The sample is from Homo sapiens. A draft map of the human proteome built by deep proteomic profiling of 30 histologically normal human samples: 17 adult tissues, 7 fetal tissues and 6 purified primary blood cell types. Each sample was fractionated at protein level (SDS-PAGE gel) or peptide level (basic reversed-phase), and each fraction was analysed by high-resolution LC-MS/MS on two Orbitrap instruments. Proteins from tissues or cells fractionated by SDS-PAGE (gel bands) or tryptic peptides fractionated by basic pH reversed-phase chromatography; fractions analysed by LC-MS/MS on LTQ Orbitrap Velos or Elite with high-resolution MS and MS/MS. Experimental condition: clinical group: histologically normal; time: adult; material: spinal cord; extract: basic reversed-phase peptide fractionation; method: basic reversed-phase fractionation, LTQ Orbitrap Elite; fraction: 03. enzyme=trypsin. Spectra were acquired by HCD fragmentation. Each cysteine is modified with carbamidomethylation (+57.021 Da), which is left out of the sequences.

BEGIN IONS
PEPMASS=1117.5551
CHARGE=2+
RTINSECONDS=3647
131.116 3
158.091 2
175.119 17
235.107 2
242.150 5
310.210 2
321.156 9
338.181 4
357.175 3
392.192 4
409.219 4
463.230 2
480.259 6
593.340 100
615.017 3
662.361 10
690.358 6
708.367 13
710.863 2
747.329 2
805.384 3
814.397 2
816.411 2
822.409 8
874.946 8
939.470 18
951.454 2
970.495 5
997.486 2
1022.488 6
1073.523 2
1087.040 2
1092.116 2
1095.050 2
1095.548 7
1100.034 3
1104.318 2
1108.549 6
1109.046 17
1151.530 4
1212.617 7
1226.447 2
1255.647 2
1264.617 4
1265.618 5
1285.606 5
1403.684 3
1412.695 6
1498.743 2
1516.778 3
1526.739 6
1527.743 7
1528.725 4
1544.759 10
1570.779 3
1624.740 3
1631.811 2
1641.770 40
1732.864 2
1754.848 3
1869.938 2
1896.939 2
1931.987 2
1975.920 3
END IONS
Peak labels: 158.091 = y_1-NH3, 175.119 = y_1, 235.107 = internal AY, 242.150 = b_2, 321.156 = y_2-NH3, 338.181 = y_2, 357.175 = b_3, 392.192 = y_3-NH3, 409.219 = y_3, 463.230 = y_4-NH3, 480.259 = y_4, 593.340 = y_5, 708.367 = y_6, 710.863 = y_12 2+, 805.384 = y_7-NH3, 814.397 = b_7, 822.409 = y_7, 874.946 = y_15 2+, 939.470 = y_16 2+, 951.454 = y_8, 970.495 = b_8, 1022.488 = y_9, 1108.549 = precursor-H2O 2+, 1109.046 = precursor-NH3 2+, 1151.530 = y_10, 1212.617 = b_10, 1264.617 = y_11, 1265.618 = y_11 iso1, 1403.684 = y_12-NH3, 1412.695 = b_12, 1498.743 = a_13, 1516.778 = y_13-NH3, 1526.739 = b_13, 1527.743 = b_13 iso1, 1624.740 = b_14-NH3, 1641.770 = b_14, 1754.848 = b_15, 1896.939 = b_17, 1975.920 = y_17-NH3
Suggested sequence: LQDETNLRLEAENN[+0.9840]LAAYR
Probability correct: 99%
Calculated mass: 2233.0975 Da
Cleavages seen: 15 of 18
Observed mass: 2233.096 Da